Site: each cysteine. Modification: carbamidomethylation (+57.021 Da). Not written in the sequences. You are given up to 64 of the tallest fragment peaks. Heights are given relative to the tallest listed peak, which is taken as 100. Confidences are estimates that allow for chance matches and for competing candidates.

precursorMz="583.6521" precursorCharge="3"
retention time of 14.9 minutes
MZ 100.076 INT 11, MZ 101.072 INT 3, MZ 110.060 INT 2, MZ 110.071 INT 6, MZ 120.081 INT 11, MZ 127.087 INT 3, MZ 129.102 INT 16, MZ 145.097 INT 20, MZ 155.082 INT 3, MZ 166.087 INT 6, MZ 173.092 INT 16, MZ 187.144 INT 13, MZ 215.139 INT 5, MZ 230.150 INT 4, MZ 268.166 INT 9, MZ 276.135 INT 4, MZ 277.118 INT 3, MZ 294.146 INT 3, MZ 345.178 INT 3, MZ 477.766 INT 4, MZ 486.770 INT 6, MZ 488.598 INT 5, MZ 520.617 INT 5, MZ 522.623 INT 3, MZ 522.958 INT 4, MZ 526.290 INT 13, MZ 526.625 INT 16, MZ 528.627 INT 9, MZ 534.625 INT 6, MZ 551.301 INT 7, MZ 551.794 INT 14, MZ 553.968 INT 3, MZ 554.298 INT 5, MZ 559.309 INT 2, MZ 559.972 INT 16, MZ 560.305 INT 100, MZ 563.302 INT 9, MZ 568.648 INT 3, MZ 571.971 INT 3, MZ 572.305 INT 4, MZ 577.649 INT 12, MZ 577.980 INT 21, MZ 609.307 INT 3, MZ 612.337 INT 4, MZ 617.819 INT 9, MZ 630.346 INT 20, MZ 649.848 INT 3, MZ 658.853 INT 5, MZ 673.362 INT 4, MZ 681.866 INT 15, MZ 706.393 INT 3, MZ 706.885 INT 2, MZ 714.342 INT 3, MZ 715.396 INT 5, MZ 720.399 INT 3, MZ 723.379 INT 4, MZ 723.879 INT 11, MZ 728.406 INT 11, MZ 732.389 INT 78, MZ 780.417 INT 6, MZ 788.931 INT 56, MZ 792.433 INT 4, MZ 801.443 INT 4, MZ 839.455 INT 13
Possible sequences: {"ATITKDQRAREGKQF": 0.99}
Chemical formula: C74H125N25O24 | Calculated mass: 1747.9329 Da | Precursor mass error: +0.9 ppm | Matched intensity: 80% | Bonds covered: 8 of 14 | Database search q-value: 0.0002 | Neutral mass: 1747.934 Da | Residues the ladder does not order: Q7-K13
Interpreted peaks: 101.072 (imm(Q)), 120.081 (imm(F)), 145.097 (a(2)), 155.082 (b(2)-H2O), 166.087 (y(1)), 173.092 (b(2)), 187.144 (int TI-CO), 215.139 (int TI), 230.150 (int TK), 268.166 (b(3)-H2O), 276.135 (y(2)-H2O), 277.118 (y(2)-NH3), 294.146 (y(2)), 345.178 (int TKD), 488.598 (y(12) 3+), 526.290 (y(13) 3+), 526.625 (y(13) 3+ M+1), 551.301 (y(9)-H2O 2+), 551.794 (y(9)-NH3 2+), 559.972 (y(14) 3+), 560.305 (y(9) 2+), 577.649 (prec-H2O 3+), 577.980 (prec-NH3 3+), 609.307 (y(10)-NH3 2+), 612.337 (b(6)-H2O), 617.819 (y(10) 2+), 630.346 (b(6)), 681.866 (y(11) 2+), 723.379 (y(12)-H2O 2+), 723.879 (y(12)-NH3 2+), 728.406 (b(13) 2+), 732.389 (y(12) 2+), 780.417 (y(13)-NH3 2+), 788.931 (y(13) 2+), 792.433 (b(14) 2+), 839.455 (y(14) 2+)

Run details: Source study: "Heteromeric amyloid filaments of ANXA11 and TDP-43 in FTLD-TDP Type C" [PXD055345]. The sample was prepared from Homo sapiens. Sarkosyl-insoluble filaments, HFIP disassembly, urea, reduction/alkylation, chymotrypsin digestion, STAGE-tip fractionation (5-60% MeCN), nanoLC C18, Q Exactive Plus, DDA top15. Recorded for this sample: material: prefrontal cortex, sarkosyl-insoluble filament extract; clinical group: FTLD-TDP type C; extract: sarkosyl-insoluble, chymotrypsin digest; fraction: 2. Proteolytic enzyme: chymotrypsin. Tandem mass spectra were obtained on Q Exactive Plus by means of HCD fragmentation.